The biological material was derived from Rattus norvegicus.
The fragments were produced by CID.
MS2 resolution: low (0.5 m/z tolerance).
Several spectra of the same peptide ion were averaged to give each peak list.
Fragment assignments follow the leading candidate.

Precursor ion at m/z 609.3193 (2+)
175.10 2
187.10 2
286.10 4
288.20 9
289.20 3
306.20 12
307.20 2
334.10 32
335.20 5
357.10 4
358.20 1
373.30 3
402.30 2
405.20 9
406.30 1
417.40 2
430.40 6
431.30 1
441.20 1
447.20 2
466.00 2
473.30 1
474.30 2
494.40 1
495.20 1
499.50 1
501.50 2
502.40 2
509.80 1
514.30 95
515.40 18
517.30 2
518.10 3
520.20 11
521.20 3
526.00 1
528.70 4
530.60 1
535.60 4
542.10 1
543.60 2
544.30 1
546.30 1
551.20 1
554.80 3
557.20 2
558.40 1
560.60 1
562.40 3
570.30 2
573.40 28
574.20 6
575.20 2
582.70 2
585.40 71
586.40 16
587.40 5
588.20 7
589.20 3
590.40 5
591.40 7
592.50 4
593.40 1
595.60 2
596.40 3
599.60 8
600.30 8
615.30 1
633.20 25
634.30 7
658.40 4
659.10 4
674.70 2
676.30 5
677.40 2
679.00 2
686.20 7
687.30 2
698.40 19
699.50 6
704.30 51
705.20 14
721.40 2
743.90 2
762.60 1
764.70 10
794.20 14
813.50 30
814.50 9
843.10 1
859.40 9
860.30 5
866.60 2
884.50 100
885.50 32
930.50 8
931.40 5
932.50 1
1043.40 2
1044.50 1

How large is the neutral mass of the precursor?
With 1.00728 as the proton mass, (m/z − 1.00728) × 2 = 1216.624 Da.

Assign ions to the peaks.
y(1) = 175.10, y(2) = 288.20, a(2) = 306.20, b(2) = 334.10, b(3) = 405.20, b(3) isotope = 406.30, y(4) = 514.30, y(4) isotope = 515.40, b(4) = 520.20, b(4) isotope = 521.20, y(5) = 585.40, y(5) isotope = 586.40, precursor-H2O++ = 600.30, b(5) = 633.20, b(5) isotope = 634.30, a(6) = 676.30, y(6) = 698.40, y(6) isotope = 699.50, b(6) = 704.30, b(6) isotope = 705.20, y(7) = 813.50, y(7) isotope = 814.50, y(8) = 884.50, y(8) isotope = 885.50, b(8) = 930.50, b(8) isotope = 931.40, b(9) = 1043.40, b(9) isotope = 1044.50

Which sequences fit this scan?
#1 FWADLAPELR 99%

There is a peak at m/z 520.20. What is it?
m/z 520.20 = b(4); the first 4 residues (FWAD), charge 1+.

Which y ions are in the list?
y1, y2, y4, y5, y6, y7 and y8.